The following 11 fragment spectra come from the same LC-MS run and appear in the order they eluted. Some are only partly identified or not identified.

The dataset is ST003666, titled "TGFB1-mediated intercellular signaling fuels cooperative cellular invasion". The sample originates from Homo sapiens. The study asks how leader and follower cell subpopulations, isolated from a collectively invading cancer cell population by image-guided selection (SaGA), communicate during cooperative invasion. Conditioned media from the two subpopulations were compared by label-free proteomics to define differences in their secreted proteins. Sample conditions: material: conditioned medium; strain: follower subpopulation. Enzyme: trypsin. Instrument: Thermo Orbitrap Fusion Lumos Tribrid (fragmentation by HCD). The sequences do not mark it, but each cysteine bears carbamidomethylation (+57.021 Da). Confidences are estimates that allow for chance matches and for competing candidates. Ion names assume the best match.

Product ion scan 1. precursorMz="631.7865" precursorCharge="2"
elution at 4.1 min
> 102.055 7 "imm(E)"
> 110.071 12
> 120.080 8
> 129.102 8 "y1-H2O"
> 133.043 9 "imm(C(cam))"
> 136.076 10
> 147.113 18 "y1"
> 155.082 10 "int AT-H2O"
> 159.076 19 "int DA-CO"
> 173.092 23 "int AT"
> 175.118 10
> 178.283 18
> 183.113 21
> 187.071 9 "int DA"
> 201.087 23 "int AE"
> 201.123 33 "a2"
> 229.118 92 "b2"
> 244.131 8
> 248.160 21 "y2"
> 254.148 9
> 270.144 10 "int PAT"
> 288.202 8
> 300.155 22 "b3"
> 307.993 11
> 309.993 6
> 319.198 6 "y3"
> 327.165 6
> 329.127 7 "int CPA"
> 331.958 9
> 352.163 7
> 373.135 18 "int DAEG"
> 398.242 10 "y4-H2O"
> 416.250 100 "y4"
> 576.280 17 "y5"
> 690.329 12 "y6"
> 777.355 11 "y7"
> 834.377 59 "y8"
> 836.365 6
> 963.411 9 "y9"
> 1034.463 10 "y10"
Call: LDAEGSNCPATK
Match probability: 0.99
Modified residues: only the fixed ones | Molecular formula: C50H83N15O21S | Matched intensity: 79%

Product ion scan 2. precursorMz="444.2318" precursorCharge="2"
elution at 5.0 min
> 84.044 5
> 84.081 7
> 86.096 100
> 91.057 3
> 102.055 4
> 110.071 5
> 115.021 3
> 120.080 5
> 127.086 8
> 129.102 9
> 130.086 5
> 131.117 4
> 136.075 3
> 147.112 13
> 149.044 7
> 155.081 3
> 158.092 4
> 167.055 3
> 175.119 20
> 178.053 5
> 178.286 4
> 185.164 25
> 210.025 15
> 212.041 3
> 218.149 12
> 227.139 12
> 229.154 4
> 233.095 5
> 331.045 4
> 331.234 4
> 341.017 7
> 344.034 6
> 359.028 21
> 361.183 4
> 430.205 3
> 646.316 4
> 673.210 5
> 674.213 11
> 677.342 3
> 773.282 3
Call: no reliable match

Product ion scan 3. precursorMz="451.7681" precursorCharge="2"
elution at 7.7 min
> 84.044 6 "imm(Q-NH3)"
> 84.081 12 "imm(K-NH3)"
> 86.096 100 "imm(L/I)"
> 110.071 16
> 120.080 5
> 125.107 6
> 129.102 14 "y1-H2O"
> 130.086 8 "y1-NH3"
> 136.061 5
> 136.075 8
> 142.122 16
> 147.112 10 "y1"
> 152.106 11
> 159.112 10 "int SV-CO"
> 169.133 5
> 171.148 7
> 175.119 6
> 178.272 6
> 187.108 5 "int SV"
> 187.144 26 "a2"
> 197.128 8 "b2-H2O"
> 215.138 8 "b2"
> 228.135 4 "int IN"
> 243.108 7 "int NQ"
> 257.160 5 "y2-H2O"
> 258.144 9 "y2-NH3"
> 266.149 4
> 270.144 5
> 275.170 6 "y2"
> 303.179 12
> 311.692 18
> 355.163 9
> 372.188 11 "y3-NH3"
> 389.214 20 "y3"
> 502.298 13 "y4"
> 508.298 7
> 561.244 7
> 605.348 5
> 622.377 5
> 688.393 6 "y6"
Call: LTSVINQK
Match probability: 0.99
Modified residues: none | Molecular formula: C39H71N11O13 | Matched intensity: 64%

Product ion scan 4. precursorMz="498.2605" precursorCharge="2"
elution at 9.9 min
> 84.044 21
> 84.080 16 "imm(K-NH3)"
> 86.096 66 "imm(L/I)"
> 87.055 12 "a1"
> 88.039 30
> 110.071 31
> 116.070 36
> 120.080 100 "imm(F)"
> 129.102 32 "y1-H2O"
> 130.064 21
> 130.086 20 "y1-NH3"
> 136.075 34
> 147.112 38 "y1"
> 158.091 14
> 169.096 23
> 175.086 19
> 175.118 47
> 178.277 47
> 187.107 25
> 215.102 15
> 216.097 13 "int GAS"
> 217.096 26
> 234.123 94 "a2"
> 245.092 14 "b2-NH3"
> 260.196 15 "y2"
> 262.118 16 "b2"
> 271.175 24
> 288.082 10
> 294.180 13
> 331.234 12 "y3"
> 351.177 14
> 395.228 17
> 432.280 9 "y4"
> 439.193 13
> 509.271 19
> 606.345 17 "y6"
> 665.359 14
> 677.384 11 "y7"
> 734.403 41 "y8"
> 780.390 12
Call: NFGASSTALK
Match probability: 0.99
Modified residues: none | Molecular formula: C43H70N12O15 | Matched intensity: 50%

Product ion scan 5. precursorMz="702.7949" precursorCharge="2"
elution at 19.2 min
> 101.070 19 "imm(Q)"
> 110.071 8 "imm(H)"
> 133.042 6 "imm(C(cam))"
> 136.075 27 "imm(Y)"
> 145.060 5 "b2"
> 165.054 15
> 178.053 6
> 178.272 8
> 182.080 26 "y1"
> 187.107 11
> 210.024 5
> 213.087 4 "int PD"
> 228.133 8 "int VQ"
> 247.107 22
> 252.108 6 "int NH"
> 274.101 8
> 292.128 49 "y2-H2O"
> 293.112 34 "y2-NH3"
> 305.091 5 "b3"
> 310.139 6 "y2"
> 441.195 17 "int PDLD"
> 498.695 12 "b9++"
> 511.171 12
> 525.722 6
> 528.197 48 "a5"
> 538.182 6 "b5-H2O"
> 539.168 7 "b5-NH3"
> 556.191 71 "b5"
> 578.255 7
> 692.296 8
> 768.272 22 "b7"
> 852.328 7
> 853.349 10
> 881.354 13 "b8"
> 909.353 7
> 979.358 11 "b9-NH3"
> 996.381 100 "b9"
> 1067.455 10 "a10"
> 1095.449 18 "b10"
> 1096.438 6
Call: SGCNHPDLDVQY
Match probability: 0.99
Modified residues: only the fixed ones | Molecular formula: C58H85N17O22S | Matched intensity: 80%

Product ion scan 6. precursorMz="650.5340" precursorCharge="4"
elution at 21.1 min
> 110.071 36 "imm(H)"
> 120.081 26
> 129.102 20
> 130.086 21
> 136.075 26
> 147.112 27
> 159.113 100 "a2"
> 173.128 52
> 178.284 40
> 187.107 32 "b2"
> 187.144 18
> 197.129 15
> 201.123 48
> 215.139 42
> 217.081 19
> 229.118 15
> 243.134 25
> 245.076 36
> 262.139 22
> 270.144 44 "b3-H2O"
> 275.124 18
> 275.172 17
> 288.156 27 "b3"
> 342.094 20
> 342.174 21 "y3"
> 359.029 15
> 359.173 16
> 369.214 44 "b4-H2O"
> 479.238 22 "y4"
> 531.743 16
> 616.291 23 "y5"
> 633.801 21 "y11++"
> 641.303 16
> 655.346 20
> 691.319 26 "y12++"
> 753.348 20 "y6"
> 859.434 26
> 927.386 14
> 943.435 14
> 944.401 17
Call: SVTVVEDDEDEDGDDLLHHHHVS
Match probability: 0.90
Modified residues: none | Molecular formula: C107H159N31O45 | Matched intensity: 39%

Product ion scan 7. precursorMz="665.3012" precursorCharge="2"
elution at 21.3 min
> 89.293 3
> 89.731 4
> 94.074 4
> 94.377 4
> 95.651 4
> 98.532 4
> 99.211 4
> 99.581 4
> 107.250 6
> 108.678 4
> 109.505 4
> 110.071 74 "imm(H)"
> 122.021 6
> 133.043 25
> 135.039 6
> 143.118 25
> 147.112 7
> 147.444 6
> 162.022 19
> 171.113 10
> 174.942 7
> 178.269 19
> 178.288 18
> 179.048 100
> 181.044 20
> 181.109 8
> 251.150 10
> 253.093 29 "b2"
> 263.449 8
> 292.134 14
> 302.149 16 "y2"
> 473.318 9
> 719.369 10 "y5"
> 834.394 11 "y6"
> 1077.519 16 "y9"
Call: HDGSVDFNRPW
Match probability: 0.80

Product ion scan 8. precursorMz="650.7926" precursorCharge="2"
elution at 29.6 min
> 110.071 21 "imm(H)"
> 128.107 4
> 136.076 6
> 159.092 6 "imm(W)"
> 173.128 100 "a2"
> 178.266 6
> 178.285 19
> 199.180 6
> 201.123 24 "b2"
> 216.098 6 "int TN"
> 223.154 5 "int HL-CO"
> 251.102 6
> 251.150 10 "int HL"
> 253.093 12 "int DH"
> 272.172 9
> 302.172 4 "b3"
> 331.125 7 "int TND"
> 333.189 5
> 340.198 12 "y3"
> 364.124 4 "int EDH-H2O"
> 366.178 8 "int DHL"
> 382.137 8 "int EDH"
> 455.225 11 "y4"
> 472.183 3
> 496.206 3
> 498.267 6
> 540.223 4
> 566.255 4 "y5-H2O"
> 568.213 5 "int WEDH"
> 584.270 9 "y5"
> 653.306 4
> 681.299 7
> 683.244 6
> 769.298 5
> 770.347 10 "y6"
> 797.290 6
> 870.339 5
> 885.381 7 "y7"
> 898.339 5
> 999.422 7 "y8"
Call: SLTNDWEDHLA
Match probability: 0.99
Modified residues: none | Molecular formula: C56H81N15O21 | Matched intensity: 71%

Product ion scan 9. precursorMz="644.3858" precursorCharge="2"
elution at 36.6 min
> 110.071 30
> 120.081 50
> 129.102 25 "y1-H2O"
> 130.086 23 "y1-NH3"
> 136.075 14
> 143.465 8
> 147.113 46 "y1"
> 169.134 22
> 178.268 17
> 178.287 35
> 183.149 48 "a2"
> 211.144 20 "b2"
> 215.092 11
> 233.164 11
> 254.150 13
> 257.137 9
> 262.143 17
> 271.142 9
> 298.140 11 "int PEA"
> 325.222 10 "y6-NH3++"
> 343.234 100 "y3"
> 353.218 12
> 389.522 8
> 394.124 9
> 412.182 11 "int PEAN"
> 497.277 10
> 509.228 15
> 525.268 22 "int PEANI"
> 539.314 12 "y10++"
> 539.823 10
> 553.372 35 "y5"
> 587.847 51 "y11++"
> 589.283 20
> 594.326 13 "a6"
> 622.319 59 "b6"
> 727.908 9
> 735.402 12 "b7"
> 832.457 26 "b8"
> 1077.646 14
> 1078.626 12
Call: IPPEANIPIPVK
Match probability: 0.99
Modified residues: none | Molecular formula: C61H102N14O16 | Matched intensity: 59%

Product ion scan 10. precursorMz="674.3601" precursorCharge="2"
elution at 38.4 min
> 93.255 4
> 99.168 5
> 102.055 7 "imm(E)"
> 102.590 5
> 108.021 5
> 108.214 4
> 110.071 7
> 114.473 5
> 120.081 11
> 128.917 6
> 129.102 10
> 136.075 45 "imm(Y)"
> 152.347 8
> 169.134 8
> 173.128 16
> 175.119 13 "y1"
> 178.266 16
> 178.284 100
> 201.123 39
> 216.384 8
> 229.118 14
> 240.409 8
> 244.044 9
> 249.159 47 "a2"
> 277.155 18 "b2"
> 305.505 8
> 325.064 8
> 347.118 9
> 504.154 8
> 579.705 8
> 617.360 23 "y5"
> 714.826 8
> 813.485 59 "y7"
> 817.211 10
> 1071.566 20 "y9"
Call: LYEEPVSELLR
Match probability: 0.75

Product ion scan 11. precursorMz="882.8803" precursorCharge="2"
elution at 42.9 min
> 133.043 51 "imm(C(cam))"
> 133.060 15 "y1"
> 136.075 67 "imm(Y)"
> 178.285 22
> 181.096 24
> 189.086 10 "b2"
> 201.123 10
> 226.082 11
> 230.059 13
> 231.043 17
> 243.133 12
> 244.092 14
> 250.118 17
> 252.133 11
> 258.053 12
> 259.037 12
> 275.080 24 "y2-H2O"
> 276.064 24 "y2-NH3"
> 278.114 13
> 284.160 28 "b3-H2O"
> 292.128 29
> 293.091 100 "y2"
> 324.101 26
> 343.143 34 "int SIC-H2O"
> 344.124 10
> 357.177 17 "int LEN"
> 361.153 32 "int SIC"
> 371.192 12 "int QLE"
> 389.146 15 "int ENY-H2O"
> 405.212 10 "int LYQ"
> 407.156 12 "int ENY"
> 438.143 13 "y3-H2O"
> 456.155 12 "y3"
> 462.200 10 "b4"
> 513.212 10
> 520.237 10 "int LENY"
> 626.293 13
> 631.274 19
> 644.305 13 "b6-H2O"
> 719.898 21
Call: TSICSLYQLENYCN
Match probability: 0.90
Modified residues: only the fixed ones | Molecular formula: C74H113N19O27S2 | Matched intensity: 62%